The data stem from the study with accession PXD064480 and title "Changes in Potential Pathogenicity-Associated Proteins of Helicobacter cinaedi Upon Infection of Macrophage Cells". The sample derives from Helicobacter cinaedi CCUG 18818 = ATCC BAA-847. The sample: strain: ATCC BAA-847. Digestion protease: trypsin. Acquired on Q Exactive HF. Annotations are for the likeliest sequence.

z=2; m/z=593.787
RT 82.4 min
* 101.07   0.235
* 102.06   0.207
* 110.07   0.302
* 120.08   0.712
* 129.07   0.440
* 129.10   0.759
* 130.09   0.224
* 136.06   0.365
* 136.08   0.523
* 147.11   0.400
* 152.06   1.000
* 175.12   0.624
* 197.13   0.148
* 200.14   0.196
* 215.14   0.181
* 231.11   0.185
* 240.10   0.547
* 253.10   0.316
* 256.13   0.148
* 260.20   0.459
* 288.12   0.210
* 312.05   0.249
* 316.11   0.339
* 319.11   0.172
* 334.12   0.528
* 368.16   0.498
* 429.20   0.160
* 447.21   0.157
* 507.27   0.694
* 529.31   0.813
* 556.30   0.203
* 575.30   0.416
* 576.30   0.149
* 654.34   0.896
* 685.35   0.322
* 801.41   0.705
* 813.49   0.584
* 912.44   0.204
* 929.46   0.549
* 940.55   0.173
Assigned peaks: 175.12 y1 +R | 507.27 y4 +GFQ | 654.34 y5 +F | 801.41 y6 +F | 929.46 y7 +Q | 912.44 y7-NH3 | 240.10 b2-H2O | 368.16 b3-H2O | 102.06 a1 | 101.07 immonium Q | 120.08 immonium F
Rank 1: EQQFFGFQR
Chance of being right: 0.99
Modified residues: none
Chemical formula: C55H75N15O15
Monoisotopic mass: 1185.5567 Da
Intensity explained: 37%
Bonds covered: 5 of 8
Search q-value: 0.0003
Measured neutral mass: 1185.559 Da
Residues whose order the peaks leave open: E1-Q2, G6-Q8